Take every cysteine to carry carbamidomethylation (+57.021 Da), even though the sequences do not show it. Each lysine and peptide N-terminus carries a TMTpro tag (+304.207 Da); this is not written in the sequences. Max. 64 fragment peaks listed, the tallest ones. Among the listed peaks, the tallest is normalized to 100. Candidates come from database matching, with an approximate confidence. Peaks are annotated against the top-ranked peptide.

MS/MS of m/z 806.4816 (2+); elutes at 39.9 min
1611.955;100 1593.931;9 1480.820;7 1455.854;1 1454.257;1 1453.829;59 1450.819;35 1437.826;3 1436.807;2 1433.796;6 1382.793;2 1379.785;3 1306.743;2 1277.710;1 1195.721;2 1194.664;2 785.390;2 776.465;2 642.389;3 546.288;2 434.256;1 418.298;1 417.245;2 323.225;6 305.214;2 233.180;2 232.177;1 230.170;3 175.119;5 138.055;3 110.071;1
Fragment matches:
175.119 y1
417.245 y3
546.288 y4
1194.664 y7
418.298 b1
1195.721 b5
1611.955 prec
305.214 cleaved tag
Leading candidate: LSKEEIER, probability 0.90
Molecular formula: C58[13C]14H124N14[15N]4O22; Theoretical neutral mass: 1610.9489 Da; Error: -0.1 ppm; Explained intensity: 43%; Bonds covered: 4 of 7; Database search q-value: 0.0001; Measured neutral mass: 1610.949 Da; Residues the ladder does not order: S2-E4, I6-E7

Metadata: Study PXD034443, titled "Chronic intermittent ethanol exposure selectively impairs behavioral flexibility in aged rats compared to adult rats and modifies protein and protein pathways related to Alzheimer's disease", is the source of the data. The sample was obtained from Rattus norvegicus. Experimental condition: material: hippocampus; time: aged (70 weeks old at start); tmt mix: ethanol gavage and water gavage rats; fraction: 3. Digest: trypsin. Measured on Q Exactive HF.